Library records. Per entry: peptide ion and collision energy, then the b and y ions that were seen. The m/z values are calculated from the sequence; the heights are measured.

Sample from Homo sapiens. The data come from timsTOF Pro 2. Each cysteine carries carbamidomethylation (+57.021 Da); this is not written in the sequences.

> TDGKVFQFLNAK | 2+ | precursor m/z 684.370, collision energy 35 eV
• 218.150 36 [y2+]
• 332.193 18 [y3+]
• 402.198 71 [b4+]
• 445.277 16 [y4+]
• 501.267 71 [b5+]
• 592.345 100 [y5+]
• 648.335 77 [b6+]
• 720.404 97 [y6+]
• 776.394 64 [b7+]
• 867.472 72 [y7+]
• 923.462 56 [b8+]
• 966.541 93 [y8+]
• 1036.546 48 [b9+]
• 1150.589 16 [b10+]
• 1151.657 33 [y10+]

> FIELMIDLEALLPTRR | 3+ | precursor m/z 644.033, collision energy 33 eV
• 261.160 83 [b2+]
• 390.202 44 [b3+]
• 413.767 75 [y7++]
• 529.320 56 [y4+]
• 534.830 80 [y9++]
• 592.343 73 [y10++]
• 642.405 31 [y5+]
• 648.885 17 [y11++]
• 714.406 84 [y12++]
• 770.948 100 [y13++]
• 826.526 34 [y7+]
• 835.469 94 [y14++]
• 892.011 81 [y15++]

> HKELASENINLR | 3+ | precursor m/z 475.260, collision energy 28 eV
• 288.203 32 [y2+]
• 395.204 63 [b3+]
• 398.203 27 [b7++]
• 402.246 66 [y3+]
• 455.225 98 [b8++]
• 508.288 30 [b4+]
• 515.330 100 [y4+]
• 579.325 27 [b5+]
• 629.373 93 [y5+]
• 666.357 32 [b6+]
• 758.416 77 [y6+]
• 795.400 57 [b7+]
• 845.448 35 [y7+]
• 1029.569 32 [y9+]

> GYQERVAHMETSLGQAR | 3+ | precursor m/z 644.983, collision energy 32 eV
• 246.156 28 [y2+]
• 374.215 7 [y3+]
• 402.704 15 [b7++]
• 431.236 37 [y4+]
• 471.233 58 [b8++]
• 536.753 26 [b9++]
• 544.320 66 [y5+]
• 565.275 14 [y10++]
• 600.793 24 [y11++]
• 601.275 100 [b10++]
• 631.352 61 [y6+]
• 634.294 5 [b5+]
• 651.798 6 [b11++]
• 695.314 6 [b12++]
• 732.400 29 [y7+]
• 751.856 15 [b13++]
• 792.899 13 [y14++]
• 804.400 23 [b7+]
• 856.928 40 [y15++]
• 861.442 14 [y8+]
• 941.459 40 [b8+]
• 992.483 33 [y9+]

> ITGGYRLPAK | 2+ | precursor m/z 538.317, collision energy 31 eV
• 315.203 62 [y3+]
• 428.287 30 [y4+]
• 584.388 76 [y5+]
• 648.346 44 [b6+]
• 747.451 37 [y6+]
• 761.430 49 [b7+]
• 804.473 28 [y7+]
• 861.494 97 [y8+]
• 929.520 48 [b9+]
• 962.542 100 [y9+]

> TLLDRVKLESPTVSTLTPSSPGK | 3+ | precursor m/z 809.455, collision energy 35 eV
• 301.187 42 [y3+]
• 328.223 29 [b3+]
• 388.219 11 [y4+]
• 470.303 100 [b8++]
• 475.251 16 [y5+]
• 534.824 42 [b9++]
• 572.304 79 [y6+]
• 578.340 57 [b10++]
• 599.351 48 [b5+]
• 626.867 40 [b11++]
• 636.346 22 [y13++]
• 673.352 27 [y7+]
• 677.390 68 [b12++]
• 679.862 58 [y14++]
• 698.420 39 [b6+]
• 726.925 60 [b13++]
• 770.441 22 [b14++]
• 786.436 41 [y8+]
• 826.515 34 [b7+]
• 887.483 10 [y9+]
• 928.030 46 [b17++]
• 939.599 22 [b8+]
• 974.515 49 [y10+]
• 1063.589 22 [b20++]
• 1068.641 33 [b9+]
• 1073.584 40 [y11+]
• 1155.673 11 [b10+]
• 1174.631 44 [y12+]
• 1271.684 13 [y13+]

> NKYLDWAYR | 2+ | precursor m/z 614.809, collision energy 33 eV
• 338.182 42 [y2+]
• 406.208 87 [b3+]
• 519.293 89 [b4+]
• 595.299 93 [y4+]
• 710.326 47 [y5+]
• 823.410 49 [y6+]
• 986.473 100 [y7+]

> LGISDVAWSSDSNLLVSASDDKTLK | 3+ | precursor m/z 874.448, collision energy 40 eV
• 284.197 23 [b3+]
• 371.229 40 [b4+]
• 482.751 53 [y9++]
• 486.256 11 [b5+]
• 489.340 50 [y4+]
• 532.285 35 [y10++]
• 585.324 10 [b6+]
• 588.827 77 [y11++]
• 604.366 36 [y5+]
• 645.369 61 [y12++]
• 656.361 10 [b7+]
• 702.391 45 [y13++]
• 745.907 66 [y14++]
• 806.425 13 [y7+]
• 842.441 29 [b8+]
• 846.936 52 [y16++]
• 877.463 22 [y8+]
• 890.452 54 [y17++]
• 929.473 35 [b9+]
• 964.495 48 [y9+]
• 983.492 100 [y18++]
• 1016.505 10 [b10+]
• 1019.010 57 [y19++]
• 1063.563 45 [y10+]
• 1068.545 56 [y20++]
• 1126.058 10 [y21++]
• 1169.574 47 [y22++]
• 1176.647 84 [y11+]
• 1289.731 10 [y12+]
• 1332.607 26 [b13+]
• 1403.774 35 [y13+]
• 1445.691 20 [b14+]